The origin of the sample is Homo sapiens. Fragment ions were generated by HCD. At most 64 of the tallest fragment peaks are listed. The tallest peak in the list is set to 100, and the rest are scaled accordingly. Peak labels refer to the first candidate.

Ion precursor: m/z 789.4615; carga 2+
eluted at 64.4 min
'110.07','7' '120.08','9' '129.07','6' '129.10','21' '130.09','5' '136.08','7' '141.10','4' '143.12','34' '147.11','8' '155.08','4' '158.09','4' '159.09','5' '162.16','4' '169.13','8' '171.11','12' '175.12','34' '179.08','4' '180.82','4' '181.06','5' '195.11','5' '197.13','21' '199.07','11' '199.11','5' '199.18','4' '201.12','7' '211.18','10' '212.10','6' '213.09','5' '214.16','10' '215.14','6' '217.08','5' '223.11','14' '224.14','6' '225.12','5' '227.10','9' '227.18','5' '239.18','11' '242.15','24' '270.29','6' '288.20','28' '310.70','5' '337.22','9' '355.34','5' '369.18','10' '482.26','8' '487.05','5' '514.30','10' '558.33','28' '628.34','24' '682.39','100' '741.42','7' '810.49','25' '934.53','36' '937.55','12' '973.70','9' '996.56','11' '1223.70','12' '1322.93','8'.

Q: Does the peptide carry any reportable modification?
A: No reportable modification.

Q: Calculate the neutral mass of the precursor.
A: Applying (m/z − 1.00728) × 2 yields 1576.908 Da.

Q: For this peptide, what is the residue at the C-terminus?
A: The residue is arginine (R).

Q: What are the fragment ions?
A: 175.12 y1 +R; 288.20 y2 +I; 514.30 y4 +PE; 682.39 y6 +PA; 810.49 y7 +K; 996.56 y8 +W; 1223.70 y10 +LN; 242.15 b2 +QI; 158.09 y1-NH3; 224.14 b2-H2O; 225.12 b2-NH3; 337.22 b3-H2O; 214.16 a2; 159.09 immonium W

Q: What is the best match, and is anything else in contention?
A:
1. QIILNWKPAPEIR [secure]

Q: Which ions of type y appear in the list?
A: y1, y2, y4, y6, y7, y8 and y10.

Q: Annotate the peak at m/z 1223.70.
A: That's y10 at m/z 1223.70, in other words the last 10 residues (LNWKPAPEIR), charge 1+.

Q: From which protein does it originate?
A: Interleukin-1 receptor-associated kinase-like 2 (IRAK2, O43187), residues 88 to 100.